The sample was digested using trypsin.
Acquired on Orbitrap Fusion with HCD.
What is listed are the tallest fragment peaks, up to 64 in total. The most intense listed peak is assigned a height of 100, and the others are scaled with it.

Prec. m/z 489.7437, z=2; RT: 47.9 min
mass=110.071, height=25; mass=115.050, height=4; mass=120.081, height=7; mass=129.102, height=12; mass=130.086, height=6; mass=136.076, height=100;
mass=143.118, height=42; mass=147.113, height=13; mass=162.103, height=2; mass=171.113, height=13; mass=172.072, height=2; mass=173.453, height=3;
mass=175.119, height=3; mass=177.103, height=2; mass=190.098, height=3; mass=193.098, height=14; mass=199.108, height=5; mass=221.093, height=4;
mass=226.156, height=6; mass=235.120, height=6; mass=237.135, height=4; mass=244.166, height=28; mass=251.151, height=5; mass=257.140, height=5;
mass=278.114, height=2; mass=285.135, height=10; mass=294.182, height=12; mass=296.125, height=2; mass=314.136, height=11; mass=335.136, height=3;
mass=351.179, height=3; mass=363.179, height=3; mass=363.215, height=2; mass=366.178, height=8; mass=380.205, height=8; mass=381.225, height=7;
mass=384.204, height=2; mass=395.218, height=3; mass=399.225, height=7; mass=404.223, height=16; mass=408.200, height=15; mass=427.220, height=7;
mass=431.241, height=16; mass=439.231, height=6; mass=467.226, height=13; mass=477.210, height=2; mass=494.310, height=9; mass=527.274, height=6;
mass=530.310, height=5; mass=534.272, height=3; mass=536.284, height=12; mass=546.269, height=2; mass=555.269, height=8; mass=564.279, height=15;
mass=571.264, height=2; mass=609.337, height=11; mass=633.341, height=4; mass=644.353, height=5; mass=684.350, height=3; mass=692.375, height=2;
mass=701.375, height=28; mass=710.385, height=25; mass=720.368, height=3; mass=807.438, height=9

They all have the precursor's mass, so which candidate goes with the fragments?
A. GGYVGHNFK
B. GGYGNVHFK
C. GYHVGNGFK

Answer: B

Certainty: 99%
Fragment assignments:
Imm-H	110.071
b2	115.050
Imm-F	120.081
y1-18	129.102
y1-17	130.086
Imm-Y	136.076
y1	147.113
b3	278.114
y2	294.182
b4	335.136
int NVH	351.179
int VHF	384.204
int GNVH	408.200
y3	431.241
y4	530.310
y5	644.353
y6-17	684.350
y6	701.375
Probably mixed in: GIPTDIHPK, 2+, precursor 489.28. Ions: b2 171.113, y2 244.166, y3 381.225, y4 494.310, y5 609.337, y6 710.385, y7 807.438